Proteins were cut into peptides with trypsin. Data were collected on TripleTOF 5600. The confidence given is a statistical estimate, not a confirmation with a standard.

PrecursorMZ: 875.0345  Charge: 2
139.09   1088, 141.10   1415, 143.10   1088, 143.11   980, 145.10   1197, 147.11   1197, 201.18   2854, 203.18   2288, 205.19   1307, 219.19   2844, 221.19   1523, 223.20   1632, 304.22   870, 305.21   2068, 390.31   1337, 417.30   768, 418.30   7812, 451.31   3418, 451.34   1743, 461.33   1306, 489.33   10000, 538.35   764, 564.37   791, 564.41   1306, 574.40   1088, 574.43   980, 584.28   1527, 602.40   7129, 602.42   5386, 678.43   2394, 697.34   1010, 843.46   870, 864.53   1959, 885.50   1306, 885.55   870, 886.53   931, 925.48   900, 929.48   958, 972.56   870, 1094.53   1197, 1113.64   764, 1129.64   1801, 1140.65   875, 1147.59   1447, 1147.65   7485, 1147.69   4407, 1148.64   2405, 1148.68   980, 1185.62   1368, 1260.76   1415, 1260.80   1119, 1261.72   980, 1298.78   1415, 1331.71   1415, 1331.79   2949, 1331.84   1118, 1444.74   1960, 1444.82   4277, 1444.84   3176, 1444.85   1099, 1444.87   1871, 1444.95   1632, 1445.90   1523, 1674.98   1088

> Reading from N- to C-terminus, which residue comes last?
K = lysine.

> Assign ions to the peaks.
b2 489.33
b1 418.30
y8 1147.65
b3 602.42
y1 451.31
y10 1331.79
y3 678.43
y5 864.53
y8-H2O 1129.64
y9 1260.76
b10 1298.78
a1 390.31
a2 461.33
y2 564.41
a3 574.43
b6 885.55
b7 972.56

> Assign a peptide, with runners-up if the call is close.
* [iTRAQ8plex]-LALPADSVNIK[iTRAQ8plex] (prob. 99%)

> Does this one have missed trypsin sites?
Count: 0.

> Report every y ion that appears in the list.
y1, y2, y3, y5, y8, y9 and y10.